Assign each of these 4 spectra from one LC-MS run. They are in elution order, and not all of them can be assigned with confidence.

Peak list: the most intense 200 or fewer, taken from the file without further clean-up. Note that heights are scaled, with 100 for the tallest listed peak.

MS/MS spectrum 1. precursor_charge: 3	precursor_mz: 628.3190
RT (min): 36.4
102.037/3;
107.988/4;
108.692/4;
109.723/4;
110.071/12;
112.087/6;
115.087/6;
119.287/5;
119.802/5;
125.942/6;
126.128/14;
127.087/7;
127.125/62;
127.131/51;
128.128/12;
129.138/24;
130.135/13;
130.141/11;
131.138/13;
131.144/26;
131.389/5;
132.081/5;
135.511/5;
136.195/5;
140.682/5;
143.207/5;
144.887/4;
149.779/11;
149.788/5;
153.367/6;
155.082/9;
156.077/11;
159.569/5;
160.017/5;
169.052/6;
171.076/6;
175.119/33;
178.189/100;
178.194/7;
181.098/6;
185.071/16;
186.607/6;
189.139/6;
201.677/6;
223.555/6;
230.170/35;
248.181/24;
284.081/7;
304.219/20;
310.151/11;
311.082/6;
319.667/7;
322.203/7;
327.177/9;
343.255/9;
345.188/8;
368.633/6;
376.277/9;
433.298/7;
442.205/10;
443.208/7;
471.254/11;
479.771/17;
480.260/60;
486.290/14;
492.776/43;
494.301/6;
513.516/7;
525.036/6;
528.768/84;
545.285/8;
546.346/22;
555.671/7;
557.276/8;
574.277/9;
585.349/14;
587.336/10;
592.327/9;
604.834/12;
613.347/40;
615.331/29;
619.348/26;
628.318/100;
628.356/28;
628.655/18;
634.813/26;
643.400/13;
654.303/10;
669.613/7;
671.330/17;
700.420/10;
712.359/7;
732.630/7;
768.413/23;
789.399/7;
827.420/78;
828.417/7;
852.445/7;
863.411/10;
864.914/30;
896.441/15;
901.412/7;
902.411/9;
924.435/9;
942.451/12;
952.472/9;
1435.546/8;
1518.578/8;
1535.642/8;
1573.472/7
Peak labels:
| m/z | ion |
|---|---|
| 175.119 | y1 |
| 574.277 | y6 |
| 671.330 | y7 |
| 827.420 | y9 |
| 942.451 | y10 |
| 634.813 | y13++ |
| 486.290 | b4 |
| 615.331 | b5 |
| 471.254 | b8++ |
| 528.768 | b9++ |
| 557.276 | b10++ |
| 712.359 | b14++ |
| 789.399 | b16++ |
| 654.303 | y7-NH3 |
| 924.435 | y10-H2O |
| 587.336 | a5 |
| 628.318 | p+++ |
| 327.177 | internal P[+15.9949]GR |
| 442.205 | internal P[+15.9949]GRD |
| 112.087 | immonium R-NH3 |
| 230.170 | whole tag |
| 126.128 | reporter |
| 127.125 | reporter |
| 127.131 | reporter |
| 128.128 | reporter |
| 129.138 | reporter |
| 130.135 | reporter |
| 130.141 | reporter |
| 131.138 | reporter |
| 131.144 | reporter |
| 628.655 | p+++ isotope |
| 828.417 | y9 isotope |
Assignment: [+229.1629]-GAAGEP[+15.9949]GRDGVPGGPGMR
Estimated confidence: moderate, 70%
Observed mass: 1881.935 Da

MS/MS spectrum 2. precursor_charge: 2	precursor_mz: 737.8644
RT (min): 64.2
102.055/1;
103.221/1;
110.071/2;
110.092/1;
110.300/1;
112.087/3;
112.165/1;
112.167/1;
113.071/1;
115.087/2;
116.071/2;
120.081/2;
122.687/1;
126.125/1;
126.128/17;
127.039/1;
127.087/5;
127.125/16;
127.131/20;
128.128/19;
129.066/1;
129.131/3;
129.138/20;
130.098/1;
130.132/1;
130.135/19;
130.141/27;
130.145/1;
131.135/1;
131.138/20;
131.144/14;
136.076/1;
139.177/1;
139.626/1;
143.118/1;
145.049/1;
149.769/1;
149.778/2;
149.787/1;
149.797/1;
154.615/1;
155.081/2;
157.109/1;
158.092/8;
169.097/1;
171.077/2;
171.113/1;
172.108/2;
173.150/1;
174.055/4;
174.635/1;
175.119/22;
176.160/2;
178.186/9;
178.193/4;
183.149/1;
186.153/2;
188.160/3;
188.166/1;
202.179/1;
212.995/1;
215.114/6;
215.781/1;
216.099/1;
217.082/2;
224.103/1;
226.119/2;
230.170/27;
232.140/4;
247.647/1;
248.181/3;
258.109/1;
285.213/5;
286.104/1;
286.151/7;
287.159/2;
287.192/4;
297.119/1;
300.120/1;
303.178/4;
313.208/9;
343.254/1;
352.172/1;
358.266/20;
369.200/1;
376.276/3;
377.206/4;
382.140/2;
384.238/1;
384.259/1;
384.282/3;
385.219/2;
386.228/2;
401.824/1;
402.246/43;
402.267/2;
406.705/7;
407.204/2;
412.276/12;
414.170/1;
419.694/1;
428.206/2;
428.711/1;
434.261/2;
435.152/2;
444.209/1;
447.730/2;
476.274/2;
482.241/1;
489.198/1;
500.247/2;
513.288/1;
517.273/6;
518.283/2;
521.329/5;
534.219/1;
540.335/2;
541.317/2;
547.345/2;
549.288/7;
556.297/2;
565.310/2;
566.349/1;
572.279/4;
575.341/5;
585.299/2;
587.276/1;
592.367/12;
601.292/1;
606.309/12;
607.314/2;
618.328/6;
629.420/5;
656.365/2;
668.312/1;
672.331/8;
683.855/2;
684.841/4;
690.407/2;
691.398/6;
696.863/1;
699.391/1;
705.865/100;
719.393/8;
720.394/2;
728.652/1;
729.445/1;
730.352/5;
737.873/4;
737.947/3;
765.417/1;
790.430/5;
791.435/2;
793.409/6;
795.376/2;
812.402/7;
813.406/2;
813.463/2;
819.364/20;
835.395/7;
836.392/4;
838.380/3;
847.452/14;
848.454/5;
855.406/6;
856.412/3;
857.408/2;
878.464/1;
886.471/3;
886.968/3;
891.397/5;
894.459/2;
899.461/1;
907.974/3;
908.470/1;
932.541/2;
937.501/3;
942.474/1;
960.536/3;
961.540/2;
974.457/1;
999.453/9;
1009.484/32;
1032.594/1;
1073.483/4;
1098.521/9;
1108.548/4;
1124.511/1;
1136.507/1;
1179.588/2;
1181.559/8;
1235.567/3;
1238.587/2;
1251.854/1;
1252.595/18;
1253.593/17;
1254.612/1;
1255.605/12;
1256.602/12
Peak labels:
| m/z | ion |
|---|---|
| 175.119 | y1 |
| 232.140 | y2 |
| 303.178 | y3 |
| 402.246 | y4 |
| 517.273 | y5 |
| 999.453 | y8 |
| 1098.521 | y9 |
| 377.206 | b1 |
| 476.274 | b2 |
| 1073.483 | b6 |
| 157.109 | y1-H2O |
| 158.092 | y1-NH3 |
| 215.114 | y2-NH3 |
| 286.151 | y3-NH3 |
| 384.238 | y4-H2O |
| 385.219 | y4-NH3 |
| 500.247 | y5-NH3 |
| 601.292 | y6-NH3 |
| 819.364 | y7-NH3 |
| 412.276 | b2-CH4SO |
| 575.341 | b3-CH4SO |
| 793.409 | b4-CH4SO |
| 894.459 | b5-CH4SO |
| 1009.484 | b6-CH4SO |
| 1108.548 | b7-CH4SO |
| 1179.588 | b8-CH4SO |
| 705.865 | p-CH4SO++ |
| 435.152 | internal W[+31.9898]TD |
| 534.219 | internal W[+31.9898]TDV |
| 112.087 | immonium R-NH3 |
| 136.076 | immonium Y |
| 230.170 | whole tag |
| 126.125 | reporter |
| 126.128 | reporter |
| 127.125 | reporter |
| 127.131 | reporter |
| 128.128 | reporter |
| 129.131 | reporter |
| 129.138 | reporter |
| 130.132 | reporter |
| 130.135 | reporter |
| 130.141 | reporter |
| 130.145 | reporter |
| 131.135 | reporter |
| 131.138 | reporter |
| 131.144 | reporter |
Assignment: [+229.1629]-M[+15.9949]VYW[+31.9898]TDVAGR
Estimated confidence: strong, 90%
Calculated mass: 1473.7125 Da; Explained intensity: 54%; Cleavages seen: 7 of 9; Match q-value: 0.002; Observed mass: 1473.714 Da

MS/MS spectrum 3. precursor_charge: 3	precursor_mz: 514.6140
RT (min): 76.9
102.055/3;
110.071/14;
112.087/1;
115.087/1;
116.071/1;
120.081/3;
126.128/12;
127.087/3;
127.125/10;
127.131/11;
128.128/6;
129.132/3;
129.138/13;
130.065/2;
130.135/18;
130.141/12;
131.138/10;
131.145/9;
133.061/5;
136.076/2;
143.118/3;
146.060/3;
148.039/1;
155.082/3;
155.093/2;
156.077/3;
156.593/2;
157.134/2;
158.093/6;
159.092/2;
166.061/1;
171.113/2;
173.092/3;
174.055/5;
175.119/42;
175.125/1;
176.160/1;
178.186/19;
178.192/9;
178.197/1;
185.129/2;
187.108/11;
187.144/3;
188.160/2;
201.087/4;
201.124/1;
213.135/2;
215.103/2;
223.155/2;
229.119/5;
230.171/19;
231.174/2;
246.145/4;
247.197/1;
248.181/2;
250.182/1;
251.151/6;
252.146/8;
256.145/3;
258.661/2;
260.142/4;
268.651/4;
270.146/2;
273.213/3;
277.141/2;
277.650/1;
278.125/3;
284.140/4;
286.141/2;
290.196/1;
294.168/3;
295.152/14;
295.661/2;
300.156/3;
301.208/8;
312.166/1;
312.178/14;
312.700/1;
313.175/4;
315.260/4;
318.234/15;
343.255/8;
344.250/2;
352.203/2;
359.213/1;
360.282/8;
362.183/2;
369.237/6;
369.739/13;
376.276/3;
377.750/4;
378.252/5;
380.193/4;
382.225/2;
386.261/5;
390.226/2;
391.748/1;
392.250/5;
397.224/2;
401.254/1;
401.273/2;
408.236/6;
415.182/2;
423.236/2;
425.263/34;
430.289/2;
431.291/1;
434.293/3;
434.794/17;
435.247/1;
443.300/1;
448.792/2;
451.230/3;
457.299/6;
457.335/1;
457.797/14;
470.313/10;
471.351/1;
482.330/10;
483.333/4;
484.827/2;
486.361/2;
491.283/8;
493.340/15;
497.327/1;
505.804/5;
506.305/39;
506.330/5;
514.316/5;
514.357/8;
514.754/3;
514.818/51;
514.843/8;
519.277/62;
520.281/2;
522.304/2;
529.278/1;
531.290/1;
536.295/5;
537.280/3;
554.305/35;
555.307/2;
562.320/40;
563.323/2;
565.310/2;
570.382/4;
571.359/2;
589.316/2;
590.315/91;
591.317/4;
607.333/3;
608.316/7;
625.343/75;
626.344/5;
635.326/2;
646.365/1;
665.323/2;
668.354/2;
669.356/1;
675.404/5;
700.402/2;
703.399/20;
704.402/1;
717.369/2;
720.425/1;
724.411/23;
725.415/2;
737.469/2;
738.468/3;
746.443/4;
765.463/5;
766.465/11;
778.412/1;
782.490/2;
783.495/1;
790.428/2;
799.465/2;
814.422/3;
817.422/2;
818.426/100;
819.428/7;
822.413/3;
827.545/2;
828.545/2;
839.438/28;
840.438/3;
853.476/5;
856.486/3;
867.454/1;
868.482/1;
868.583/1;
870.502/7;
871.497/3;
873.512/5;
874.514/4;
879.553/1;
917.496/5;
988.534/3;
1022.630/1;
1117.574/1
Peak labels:
| m/z | ion |
|---|---|
| 175.119 | y1 |
| 312.178 | y2 |
| 156.593 | y2++ |
| 425.263 | y3 |
| 213.135 | y3++ |
| 554.305 | y4 |
| 625.343 | y5 |
| 313.175 | y5++ |
| 724.411 | y6 |
| 839.438 | y7 |
| 301.208 | b1 |
| 519.277 | b2 |
| 590.315 | b3 |
| 703.399 | b4 |
| 818.426 | b5 |
| 917.496 | b6 |
| 988.534 | b7 |
| 1117.574 | b8 |
| 158.093 | y1-NH3 |
| 294.168 | y2-H2O |
| 295.152 | y2-NH3 |
| 408.236 | y3-NH3 |
| 536.295 | y4-H2O |
| 537.280 | y4-NH3 |
| 268.651 | y4-H2O++ |
| 607.333 | y5-H2O |
| 608.316 | y5-NH3 |
| 822.413 | y7-NH3 |
| 273.213 | a1 |
| 491.283 | a2 |
| 562.320 | a3 |
| 675.404 | a4 |
| 790.428 | a5 |
| 143.118 | internal VA-CO |
| 157.134 | internal AL-CO |
| 171.113 | internal VA |
| 173.092 | internal AE-CO |
| 185.129 | internal AL |
| 187.108 | internal DV-CO |
| 201.087 | internal AE |
| 201.124 | internal LD-CO |
| 215.103 | internal DV |
| 223.155 | internal LH-CO |
| 229.119 | internal LD |
| 251.151 | internal LH |
| 286.141 | internal DVA |
| 300.156 | internal ALD |
| 362.183 | internal ELH-H2O |
| 380.193 | internal ELH |
| 415.182 | internal DVAE |
| 451.230 | internal AELH |
| 102.055 | immonium E |
| 110.071 | immonium H |
| 112.087 | immonium R-NH3 |
| 159.092 | immonium W |
| 230.171 | whole tag |
| 126.128 | reporter |
| 127.125 | reporter |
| 127.131 | reporter |
| 128.128 | reporter |
| 129.132 | reporter |
| 129.138 | reporter |
| 130.135 | reporter |
| 130.141 | reporter |
| 131.138 | reporter |
| 131.145 | reporter |
| 231.174 | whole tag isotope |
| 520.281 | b2 isotope |
| 555.307 | y4 isotope |
| 563.323 | a3 isotope |
| 591.317 | b3 isotope |
| 626.344 | y5 isotope |
| 704.402 | b4 isotope |
| 725.415 | y6 isotope |
| 819.428 | b5 isotope |
| 840.438 | y7 isotope |
Assignment: [+229.1629]-AW[+31.9898]ALDVAELHR
Estimated confidence: strong, 90%
Calculated mass: 1540.8201 Da; Explained intensity: 63%; Cleavages seen: 10 of 10; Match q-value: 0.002; Observed mass: 1540.820 Da

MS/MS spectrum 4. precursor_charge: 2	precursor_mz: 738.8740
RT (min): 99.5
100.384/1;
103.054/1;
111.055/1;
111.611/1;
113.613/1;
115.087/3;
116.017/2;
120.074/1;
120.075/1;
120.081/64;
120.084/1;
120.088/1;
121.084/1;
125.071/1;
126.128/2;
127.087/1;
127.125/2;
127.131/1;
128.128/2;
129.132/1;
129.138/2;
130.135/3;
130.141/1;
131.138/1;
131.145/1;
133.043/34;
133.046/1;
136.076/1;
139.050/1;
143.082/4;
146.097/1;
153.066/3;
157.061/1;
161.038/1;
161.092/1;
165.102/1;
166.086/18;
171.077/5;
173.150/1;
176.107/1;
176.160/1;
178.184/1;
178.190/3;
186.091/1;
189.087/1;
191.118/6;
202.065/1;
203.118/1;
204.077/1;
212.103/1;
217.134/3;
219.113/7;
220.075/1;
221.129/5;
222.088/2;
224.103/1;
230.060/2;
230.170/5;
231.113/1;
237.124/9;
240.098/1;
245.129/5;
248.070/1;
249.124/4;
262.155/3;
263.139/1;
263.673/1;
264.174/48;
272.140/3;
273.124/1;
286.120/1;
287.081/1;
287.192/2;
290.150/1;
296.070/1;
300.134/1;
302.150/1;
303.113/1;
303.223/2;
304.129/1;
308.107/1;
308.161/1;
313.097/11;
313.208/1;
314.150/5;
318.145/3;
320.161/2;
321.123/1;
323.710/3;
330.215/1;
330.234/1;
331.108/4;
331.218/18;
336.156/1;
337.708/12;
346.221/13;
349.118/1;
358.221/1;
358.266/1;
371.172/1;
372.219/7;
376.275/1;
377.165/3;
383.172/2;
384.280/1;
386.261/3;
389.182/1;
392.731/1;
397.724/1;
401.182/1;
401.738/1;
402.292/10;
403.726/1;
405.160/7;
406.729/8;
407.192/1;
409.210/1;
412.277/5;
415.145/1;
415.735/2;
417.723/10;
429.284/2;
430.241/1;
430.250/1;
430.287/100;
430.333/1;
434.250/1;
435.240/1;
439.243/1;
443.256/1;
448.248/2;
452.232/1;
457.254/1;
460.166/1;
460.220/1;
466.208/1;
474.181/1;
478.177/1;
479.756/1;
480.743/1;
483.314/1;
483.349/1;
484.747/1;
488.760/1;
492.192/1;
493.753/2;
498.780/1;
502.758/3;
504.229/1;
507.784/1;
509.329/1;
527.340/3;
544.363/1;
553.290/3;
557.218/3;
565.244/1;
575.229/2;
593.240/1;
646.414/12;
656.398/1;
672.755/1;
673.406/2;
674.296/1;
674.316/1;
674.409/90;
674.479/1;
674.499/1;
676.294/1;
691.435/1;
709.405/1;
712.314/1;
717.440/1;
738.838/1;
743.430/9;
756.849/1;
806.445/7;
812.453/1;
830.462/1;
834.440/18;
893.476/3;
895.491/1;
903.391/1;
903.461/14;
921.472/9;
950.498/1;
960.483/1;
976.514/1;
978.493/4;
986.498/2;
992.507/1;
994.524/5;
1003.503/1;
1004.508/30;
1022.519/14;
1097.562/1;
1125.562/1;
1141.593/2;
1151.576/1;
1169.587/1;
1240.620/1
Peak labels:
| m/z | ion |
|---|---|
| 166.086 | y1 |
| 237.124 | y2 |
| 308.161 | y3 |
| 331.218 | b1 |
| 430.287 | b2 |
| 527.340 | b3 |
| 674.409 | b4 |
| 834.440 | b5 |
| 921.472 | b6 |
| 1022.519 | b7 |
| 1169.587 | b8 |
| 1240.620 | b9 |
| 219.113 | y2-H2O |
| 290.150 | y3-H2O |
| 412.277 | b2-H2O |
| 509.329 | b3-H2O |
| 656.398 | b4-H2O |
| 903.461 | b6-H2O |
| 1004.508 | b7-H2O |
| 1151.576 | b8-H2O |
| 303.223 | a1 |
| 402.292 | a2 |
| 646.414 | a4 |
| 806.445 | a5 |
| 893.476 | a6 |
| 994.524 | a7 |
| 1141.593 | a8 |
| 115.087 | internal AA-CO |
| 143.082 | internal AA |
| 161.092 | internal ST-CO |
| 171.077 | internal ST-H2O |
| 189.087 | internal ST |
| 217.134 | internal PF-CO |
| 220.075 | internal C[+57.0215]S-CO |
| 221.129 | internal TF-CO |
| 230.060 | internal C[+57.0215]S-H2O |
| 231.113 | internal TF-H2O |
| 245.129 | internal PF |
| 248.070 | internal C[+57.0215]S |
| 249.124 | internal TF |
| 302.150 | internal TFA-H2O |
| 308.107 | internal FC[+57.0215] |
| 318.145 | internal STF-H2O |
| 320.161 | internal TFA |
| 331.108 | internal C[+57.0215]ST-H2O |
| 336.156 | internal STF |
| 349.118 | internal C[+57.0215]ST |
| 405.160 | internal PFC[+57.0215] |
| 407.192 | internal STFA |
| 492.192 | internal PFC[+57.0215]S |
| 504.229 | internal VPFC[+57.0215] |
| 593.240 | internal PFC[+57.0215]ST |
| 120.081 | immonium F |
| 133.043 | immonium C(cam) |
| 230.170 | whole tag |
| 126.128 | reporter |
| 127.125 | reporter |
| 127.131 | reporter |
| 128.128 | reporter |
| 129.132 | reporter |
| 129.138 | reporter |
| 130.135 | reporter |
| 130.141 | reporter |
| 131.138 | reporter |
| 131.145 | reporter |
| 121.084 | immonium F isotope |
Assignment: [+229.1629]-TVPFC[+57.0215]STFAAF
Estimated confidence: very strong, 99%
Calculated mass: 1475.7322 Da; Explained intensity: 70%; Cleavages seen: 10 of 10; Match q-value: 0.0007; Observed mass: 1475.733 Da; Specificity: one end was not made by the enzyme

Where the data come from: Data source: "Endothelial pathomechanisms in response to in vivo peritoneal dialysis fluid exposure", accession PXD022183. Taxonomy: Homo sapiens. The proteins underwent trypsin digestion. Instrument used: Q Exactive. Fragmentation used: HCD.